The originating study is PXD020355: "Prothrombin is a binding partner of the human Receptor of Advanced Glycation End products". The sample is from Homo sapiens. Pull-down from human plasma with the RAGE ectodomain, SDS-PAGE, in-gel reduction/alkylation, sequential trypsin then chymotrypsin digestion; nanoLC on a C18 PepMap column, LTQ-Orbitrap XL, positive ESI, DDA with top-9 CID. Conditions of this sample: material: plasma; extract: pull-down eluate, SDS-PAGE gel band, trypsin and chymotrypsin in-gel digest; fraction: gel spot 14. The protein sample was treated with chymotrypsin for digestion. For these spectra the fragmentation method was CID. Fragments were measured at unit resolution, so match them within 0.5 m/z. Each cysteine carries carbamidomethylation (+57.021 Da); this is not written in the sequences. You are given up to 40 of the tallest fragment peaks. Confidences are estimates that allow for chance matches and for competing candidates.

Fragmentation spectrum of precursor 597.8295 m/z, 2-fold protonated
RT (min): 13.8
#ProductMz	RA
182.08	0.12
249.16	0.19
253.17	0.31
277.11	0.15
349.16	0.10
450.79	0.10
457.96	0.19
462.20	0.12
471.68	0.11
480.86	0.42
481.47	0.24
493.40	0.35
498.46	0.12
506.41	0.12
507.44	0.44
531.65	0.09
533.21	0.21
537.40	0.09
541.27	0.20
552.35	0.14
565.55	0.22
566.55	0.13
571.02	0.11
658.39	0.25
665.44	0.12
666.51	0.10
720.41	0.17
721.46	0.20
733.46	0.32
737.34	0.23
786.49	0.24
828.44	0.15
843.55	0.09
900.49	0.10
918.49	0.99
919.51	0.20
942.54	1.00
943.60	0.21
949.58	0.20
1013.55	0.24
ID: IYGKPVQGVAY
P(correct): 99%
Formula: C57H87N13O15; Error: -0.0 ppm; Cleavages seen: 7 of 10; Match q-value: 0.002; Neutral mass: 1193.644 Da; Order not shown by the fragments: I1-Y2, G3-K4, P5-V6
Fragment matches:
* 182.08 = y1
* 249.16 = a2
* 253.17 = y2
* 277.11 = b2
* 462.20 = b4
* 507.44 = b10^2+
* 537.40 = y5
* 541.27 = b5-18 or y10^2+
* 658.39 = b6
* 733.46 = y7
* 786.49 = b7
* 843.55 = b8
* 900.49 = y9-18
* 918.49 = y9
* 919.51 = y9 M+1
* 942.54 = b9
* 943.60 = b9 M+1
* 1013.55 = b10